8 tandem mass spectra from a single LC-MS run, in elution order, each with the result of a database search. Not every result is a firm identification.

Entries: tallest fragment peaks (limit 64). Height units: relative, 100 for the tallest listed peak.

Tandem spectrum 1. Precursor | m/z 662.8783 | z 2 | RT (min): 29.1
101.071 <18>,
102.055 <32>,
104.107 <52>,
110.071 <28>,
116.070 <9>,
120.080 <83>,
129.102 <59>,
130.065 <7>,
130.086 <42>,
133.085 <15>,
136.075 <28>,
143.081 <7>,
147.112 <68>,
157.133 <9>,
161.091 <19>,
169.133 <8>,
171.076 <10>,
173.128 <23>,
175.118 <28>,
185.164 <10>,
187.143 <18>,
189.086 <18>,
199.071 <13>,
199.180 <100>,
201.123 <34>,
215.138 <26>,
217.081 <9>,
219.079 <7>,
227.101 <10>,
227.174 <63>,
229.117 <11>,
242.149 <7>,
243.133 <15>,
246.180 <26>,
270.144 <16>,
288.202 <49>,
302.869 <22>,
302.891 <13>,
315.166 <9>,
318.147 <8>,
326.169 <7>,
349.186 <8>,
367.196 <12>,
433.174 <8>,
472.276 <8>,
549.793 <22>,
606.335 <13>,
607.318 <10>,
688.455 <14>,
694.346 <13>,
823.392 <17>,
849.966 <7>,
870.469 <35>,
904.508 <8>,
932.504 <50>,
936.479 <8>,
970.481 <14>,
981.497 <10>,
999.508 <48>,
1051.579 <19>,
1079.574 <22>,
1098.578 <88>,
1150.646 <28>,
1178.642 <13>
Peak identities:
147.112,y1
246.180,y2
870.469,y8
999.508,y9
1098.578,y10
549.793,y10++
606.335,y11++
227.174,b2
932.504,b9
1079.574,b10
1178.642,b11
129.102,y1-H2O
130.086,y1-NH3
981.497,y9-H2O
199.180,a2
904.508,a9
1051.579,a10
1150.646,a11
201.123,internal VE-CO
229.117,internal VE
102.055,imm(E)
120.080,imm(F)
Proposed peptides:
  LIVEGAVVEFVK and a sodium ion in place of a proton (+21.982 Da), position not fixed by the fragments 90%
Protein match: Titin (Ttn, A2ASS6)

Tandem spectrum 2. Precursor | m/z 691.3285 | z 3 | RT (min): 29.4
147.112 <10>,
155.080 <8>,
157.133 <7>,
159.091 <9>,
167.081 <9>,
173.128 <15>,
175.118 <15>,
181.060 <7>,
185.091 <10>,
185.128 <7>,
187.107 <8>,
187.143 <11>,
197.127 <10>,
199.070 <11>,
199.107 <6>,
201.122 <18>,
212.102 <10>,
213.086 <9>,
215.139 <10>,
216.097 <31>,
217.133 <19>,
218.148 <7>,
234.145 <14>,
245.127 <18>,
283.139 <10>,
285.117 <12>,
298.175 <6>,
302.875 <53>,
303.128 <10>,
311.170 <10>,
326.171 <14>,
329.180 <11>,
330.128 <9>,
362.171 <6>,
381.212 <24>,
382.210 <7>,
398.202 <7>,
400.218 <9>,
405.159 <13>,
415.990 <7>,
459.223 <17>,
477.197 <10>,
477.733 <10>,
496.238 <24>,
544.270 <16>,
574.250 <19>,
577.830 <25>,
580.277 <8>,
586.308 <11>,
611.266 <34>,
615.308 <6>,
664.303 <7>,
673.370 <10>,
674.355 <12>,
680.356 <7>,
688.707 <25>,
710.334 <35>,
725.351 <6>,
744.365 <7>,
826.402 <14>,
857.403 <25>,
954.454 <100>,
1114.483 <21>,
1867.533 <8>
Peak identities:
147.112,y1
234.145,y2
381.212,y3
496.238,y4
611.266,y5
710.334,y6
857.403,y7
954.454,y8
477.733,y8++
1114.483,y9
216.097,b2
303.128,b3
544.270,b5
615.308,b6
199.070,b2-NH3
285.117,b3-H2O
398.202,b4-H2O
725.351,b8-H2O
826.402,b9-H2O
173.128,internal SL-CO
187.143,internal TI-CO
197.127,internal TI-H2O
201.122,internal SL
215.139,internal TI
217.133,internal PF-CO
245.127,internal PF
311.170,internal QSL-H2O
329.180,internal QSL
330.128,internal VDD
362.171,internal FVD
400.218,internal SLQA
405.159,internal C[Carbamidomethyl]PF
459.223,internal PFVD
477.197,internal FVDD
574.250,internal PFVDD
Proposed peptides:
  SQSLQAGATIC[Carbamidomethyl]PFVDDFSK isolated at M+1 99%
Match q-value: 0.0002 | Protein match: Isoform 3 of Titin (Ttn, A2ASS6-3)

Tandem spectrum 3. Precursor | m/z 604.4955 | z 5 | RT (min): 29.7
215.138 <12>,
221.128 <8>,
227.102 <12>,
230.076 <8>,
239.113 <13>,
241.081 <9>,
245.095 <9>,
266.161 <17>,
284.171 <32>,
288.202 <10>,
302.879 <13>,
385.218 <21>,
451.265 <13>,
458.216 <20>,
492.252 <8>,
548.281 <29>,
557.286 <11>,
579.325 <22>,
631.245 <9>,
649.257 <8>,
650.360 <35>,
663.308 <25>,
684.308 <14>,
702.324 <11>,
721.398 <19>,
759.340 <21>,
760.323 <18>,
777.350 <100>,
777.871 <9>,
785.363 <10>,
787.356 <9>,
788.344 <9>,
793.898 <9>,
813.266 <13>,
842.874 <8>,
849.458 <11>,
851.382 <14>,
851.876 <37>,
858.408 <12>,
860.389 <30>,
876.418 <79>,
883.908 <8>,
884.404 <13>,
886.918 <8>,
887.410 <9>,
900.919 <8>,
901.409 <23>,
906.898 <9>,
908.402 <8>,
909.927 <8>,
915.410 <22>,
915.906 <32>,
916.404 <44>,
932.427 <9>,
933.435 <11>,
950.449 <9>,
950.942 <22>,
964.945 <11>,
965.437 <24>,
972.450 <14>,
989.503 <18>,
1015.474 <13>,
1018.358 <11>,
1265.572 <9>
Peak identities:
284.171,y2
385.218,y3
548.281,y4
663.308,y5
777.350,y6
876.418,y7
989.503,y8
777.871,y13++
492.252,b9++
858.408,b14++
886.918,b15++
950.942,b16++
266.161,y2-H2O
759.340,y6-H2O
760.323,y6-NH3
458.216,internal GRPM[Oxidation]
Proposed peptides:
  VVGRPM[Oxidation]PETFWFHN[Deamidated]GQQIVNDYTHK isolated at M+1 80%
  VVGRPM[Oxidation]PETFWFHNGQQIVNDYTHK isolated at M+2 5%
Protein match: Titin (Ttn, A2ASS6)

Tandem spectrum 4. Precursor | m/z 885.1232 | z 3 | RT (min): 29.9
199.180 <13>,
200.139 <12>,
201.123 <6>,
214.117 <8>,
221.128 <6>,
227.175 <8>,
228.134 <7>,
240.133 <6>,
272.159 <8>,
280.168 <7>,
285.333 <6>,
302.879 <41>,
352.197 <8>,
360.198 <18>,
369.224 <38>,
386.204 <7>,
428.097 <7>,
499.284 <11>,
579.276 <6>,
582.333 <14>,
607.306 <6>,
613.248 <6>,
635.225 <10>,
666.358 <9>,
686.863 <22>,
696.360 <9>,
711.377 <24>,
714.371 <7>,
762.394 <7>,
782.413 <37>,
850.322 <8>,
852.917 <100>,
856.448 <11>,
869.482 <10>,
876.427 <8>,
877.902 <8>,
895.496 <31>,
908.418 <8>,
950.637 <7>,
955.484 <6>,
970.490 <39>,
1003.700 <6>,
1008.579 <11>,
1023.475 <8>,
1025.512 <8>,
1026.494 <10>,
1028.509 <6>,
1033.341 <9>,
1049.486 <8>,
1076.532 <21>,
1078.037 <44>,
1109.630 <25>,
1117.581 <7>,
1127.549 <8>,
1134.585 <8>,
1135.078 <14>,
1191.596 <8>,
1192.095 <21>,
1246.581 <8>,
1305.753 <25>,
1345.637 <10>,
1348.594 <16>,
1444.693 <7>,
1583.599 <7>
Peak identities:
369.224,y3
582.333,y5
711.377,y6
782.413,y7
895.496,y8
1008.579,y9
1109.630,y10
1305.753,y12
970.490,y18++
1078.037,y20++
1134.585,y21++
1191.596,y22++
272.159,b3
386.204,b4
499.284,b5
714.371,b7
1049.486,b10
1348.594,b13
352.197,y3-NH3
1025.512,y19-H2O++
696.360,b7-H2O
199.180,internal IL-CO
200.139,internal NI-CO
201.123,internal IS
214.117,internal VN
227.175,internal IL
228.134,internal NI
635.225,internal PSE[Cation:Na]PSD
1135.078,y21++ isotope
1192.095,y22++ isotope
Proposed peptides:
  TAVNISQPSEPSDPVTILAENVPPR with a sodium ion in place of a proton (+21.982 Da) (unlocalised) 90%
Protein match: Titin (Ttn, A2ASS6)

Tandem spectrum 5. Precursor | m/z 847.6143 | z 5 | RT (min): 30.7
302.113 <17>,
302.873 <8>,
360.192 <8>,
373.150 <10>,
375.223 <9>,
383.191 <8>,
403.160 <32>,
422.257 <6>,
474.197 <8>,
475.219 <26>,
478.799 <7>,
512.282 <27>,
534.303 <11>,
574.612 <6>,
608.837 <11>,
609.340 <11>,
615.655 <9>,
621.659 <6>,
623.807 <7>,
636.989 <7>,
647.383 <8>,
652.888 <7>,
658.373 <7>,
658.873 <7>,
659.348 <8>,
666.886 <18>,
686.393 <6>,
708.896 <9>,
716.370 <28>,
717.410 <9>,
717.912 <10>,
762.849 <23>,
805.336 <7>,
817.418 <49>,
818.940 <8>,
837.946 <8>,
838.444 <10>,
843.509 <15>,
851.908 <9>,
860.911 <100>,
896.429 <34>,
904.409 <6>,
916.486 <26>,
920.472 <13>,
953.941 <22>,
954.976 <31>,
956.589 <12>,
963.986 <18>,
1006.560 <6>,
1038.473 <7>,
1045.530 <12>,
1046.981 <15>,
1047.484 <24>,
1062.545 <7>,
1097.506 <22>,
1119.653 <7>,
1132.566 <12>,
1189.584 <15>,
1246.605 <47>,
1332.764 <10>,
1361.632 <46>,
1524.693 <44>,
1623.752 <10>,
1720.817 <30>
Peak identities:
375.223,y3
512.282,y4
659.348,y5
716.370,y6
817.418,y7
916.486,y8
1045.530,y9
1132.566,y10
1189.584,y11
1246.605,y12
623.807,y12++
1361.632,y13
1524.693,y14
762.849,y14++
1623.752,y15
1720.817,y16
860.911,y16++
896.429,y17++
953.941,y18++
1046.981,y19++
1097.506,y20++
647.383,b7
843.509,b9
422.257,b9++
956.589,b10
478.799,b10++
1119.653,b11
1332.764,b13
666.886,b13++
717.410,b14++
920.472,b18++
963.986,b19++
851.908,y16-H2O++
1038.473,y19-NH3++
608.837,b12-NH3++
658.373,b13-NH3++
708.896,b14-NH3++
837.946,b17-H2O++
838.444,b17-NH3++
954.976,b19-H2O++
1062.545,b21-NH3++
302.113,internal WD
360.192,internal PVY
373.150,internal WDA
383.191,internal DAPV
403.160,internal TWD
474.197,internal TWDA
475.219,internal PVYD
534.303,internal PGPPGK
609.340,b12-NH3++ isotope
658.873,b13-NH3++ isotope
717.912,b14++ isotope
1047.484,y19++ isotope
Proposed peptides:
  IPGPPGKPVIYNVTSDGM[Oxidation]SLTWDAPVYDGGSEVTGFHVEK isolated at M+1 99%
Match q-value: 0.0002 | Protein match: Titin (Ttn, A2ASS6)

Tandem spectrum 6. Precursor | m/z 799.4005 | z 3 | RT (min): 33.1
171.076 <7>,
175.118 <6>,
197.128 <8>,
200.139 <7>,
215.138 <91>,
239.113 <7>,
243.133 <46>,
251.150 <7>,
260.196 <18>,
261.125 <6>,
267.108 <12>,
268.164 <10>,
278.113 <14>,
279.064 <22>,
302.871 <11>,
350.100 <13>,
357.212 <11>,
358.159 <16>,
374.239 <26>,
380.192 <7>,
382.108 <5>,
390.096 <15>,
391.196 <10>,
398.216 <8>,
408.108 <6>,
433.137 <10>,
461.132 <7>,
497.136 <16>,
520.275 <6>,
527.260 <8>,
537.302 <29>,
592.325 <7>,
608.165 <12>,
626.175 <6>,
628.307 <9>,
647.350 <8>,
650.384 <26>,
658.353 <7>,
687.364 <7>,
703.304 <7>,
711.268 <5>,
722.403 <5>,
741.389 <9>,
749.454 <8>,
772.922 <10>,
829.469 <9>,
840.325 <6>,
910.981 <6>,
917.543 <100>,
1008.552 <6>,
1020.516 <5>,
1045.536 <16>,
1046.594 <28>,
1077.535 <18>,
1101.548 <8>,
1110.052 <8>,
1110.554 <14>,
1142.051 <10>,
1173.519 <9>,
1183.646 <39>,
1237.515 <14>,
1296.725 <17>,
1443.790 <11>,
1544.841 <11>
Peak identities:
260.196,y2
374.239,y3
537.302,y4
650.384,y5
749.454,y6
917.543,y8
1046.594,y9
1183.646,y10
592.325,y10++
1296.725,y11
1443.790,y12
722.403,y12++
1544.841,y13
772.922,y13++
829.469,y14++
1077.535,y18++
1142.051,y19++
243.133,b2
358.159,b3
357.212,y3-NH3
520.275,y4-NH3
1045.536,y18-CH4SO++
1110.052,y19-CH4SO++
215.138,a2
239.113,internal HE-CO
251.150,internal LH
261.125,internal M[Oxidation]L
267.108,internal HE
268.164,internal PAV
278.113,internal YN
279.064,internal DM[Dioxidation]
350.100,internal DM[Dioxidation]A
380.192,internal LHE
382.108,internal M[Dioxidation]AM[Oxidation]
390.096,internal EDM[Dioxidation]-H2O
391.196,internal LYN
398.216,internal FLH
408.108,internal EDM[Dioxidation]
497.136,internal DM[Dioxidation]AM[Oxidation]
527.260,internal FLHE
658.353,internal PAVLYN
1110.554,y19-CH4SO++ isotope
Proposed peptides:
  IEDM[Dioxidation]AM[Oxidation]LTFLHEPAVLYNLK 85%
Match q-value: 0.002

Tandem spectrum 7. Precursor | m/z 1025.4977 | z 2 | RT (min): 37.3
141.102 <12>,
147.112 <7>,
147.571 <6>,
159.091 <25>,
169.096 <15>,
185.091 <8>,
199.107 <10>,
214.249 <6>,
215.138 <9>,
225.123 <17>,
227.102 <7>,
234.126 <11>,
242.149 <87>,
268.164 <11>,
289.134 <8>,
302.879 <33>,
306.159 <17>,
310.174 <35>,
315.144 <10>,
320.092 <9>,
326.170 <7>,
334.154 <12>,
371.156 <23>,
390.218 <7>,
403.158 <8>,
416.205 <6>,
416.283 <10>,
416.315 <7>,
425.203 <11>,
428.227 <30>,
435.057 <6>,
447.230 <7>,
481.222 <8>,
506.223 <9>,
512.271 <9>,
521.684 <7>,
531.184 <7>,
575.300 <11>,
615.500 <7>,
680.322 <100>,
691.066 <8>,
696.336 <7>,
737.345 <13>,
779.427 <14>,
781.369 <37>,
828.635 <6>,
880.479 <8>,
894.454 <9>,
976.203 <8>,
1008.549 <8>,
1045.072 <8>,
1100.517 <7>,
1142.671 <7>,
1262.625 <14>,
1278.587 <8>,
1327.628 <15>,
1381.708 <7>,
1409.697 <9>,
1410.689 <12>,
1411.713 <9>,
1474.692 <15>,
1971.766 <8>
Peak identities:
147.112,y1
310.174,y2
425.203,y3
680.322,y6
781.369,y7
894.454,y8
737.345,y13++
242.149,b2
428.227,b3
575.300,b4
1262.625,y12-CH4SO
1409.697,y13-CH4SO
225.123,b2-NH3
185.091,internal PS
199.107,internal TP
215.138,internal LT
306.159,internal WF-CO
315.144,internal QW
320.092,internal N[Deamidated]GM[Oxidation]
334.154,internal WF
371.156,internal PSAD
481.222,internal WFF
159.091,imm(W)
1410.689,y13-CH4SO isotope
Proposed peptides:
  IQWFFN[Deamidated]GM[Oxidation]LLTPSADYK isolated at M+2 90%
Protein match: Titin (Ttn, A2ASS6)

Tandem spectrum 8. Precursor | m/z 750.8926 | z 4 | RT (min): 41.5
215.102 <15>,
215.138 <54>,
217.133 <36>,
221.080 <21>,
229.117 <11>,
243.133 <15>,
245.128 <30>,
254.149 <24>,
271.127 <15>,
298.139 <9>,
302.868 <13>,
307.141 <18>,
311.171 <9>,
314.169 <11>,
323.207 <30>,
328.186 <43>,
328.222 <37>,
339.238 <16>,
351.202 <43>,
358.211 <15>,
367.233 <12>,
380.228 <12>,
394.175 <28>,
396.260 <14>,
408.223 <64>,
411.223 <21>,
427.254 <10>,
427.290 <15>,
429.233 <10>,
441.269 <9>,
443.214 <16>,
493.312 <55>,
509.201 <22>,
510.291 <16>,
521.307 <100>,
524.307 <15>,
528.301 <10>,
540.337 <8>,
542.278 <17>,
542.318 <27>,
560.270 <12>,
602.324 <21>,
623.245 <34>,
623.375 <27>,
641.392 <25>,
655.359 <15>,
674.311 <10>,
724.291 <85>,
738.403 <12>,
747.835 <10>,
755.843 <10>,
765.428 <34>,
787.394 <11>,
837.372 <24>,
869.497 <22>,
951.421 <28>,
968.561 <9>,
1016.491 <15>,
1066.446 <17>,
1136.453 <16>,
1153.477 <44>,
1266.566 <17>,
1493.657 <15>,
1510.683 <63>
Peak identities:
307.141,y2
394.175,y3
509.201,y4
623.245,y5
724.291,y6
837.372,y7
951.421,y8
1066.446,y9
1153.477,y10
1266.566,y11
1510.683,y13
755.843,y13++
215.138,b2
328.222,b3
427.290,b4
542.318,b5
641.392,b6
869.497,b8
968.561,b9
1136.453,y10-NH3
1493.657,y13-NH3
524.307,b5-H2O
623.375,b6-H2O
215.102,internal VD
217.133,internal PF-CO
229.117,internal LD
245.128,internal PF
254.149,internal VPG
311.171,internal GPVG
314.169,internal VDV
328.186,internal IVD
351.202,internal VPGP
358.211,internal IPF
367.233,internal PVGI
408.223,internal PGPVG
427.254,internal IVDV
441.269,internal IIVD
443.214,internal DVLD
521.307,internal PGPVGI
560.270,internal PFLSD
674.311,internal PFLSDN
Proposed peptides:
  TIIVDVLDVPGPVGIPFLSDNLTNDSC[Carbamidomethyl]K isolated at M+2 99%
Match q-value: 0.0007 | Protein match: Titin (Ttn, A2ASS6)

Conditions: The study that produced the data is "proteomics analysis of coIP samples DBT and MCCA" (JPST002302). Derived from Mus musculus. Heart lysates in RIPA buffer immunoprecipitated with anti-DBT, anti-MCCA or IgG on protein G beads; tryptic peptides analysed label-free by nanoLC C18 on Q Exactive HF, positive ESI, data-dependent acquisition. Experimental condition: genotype: wild type; treatment: anti-MCCA antibody pull-down. Digestion: trypsin. Fragmentation used: HCD.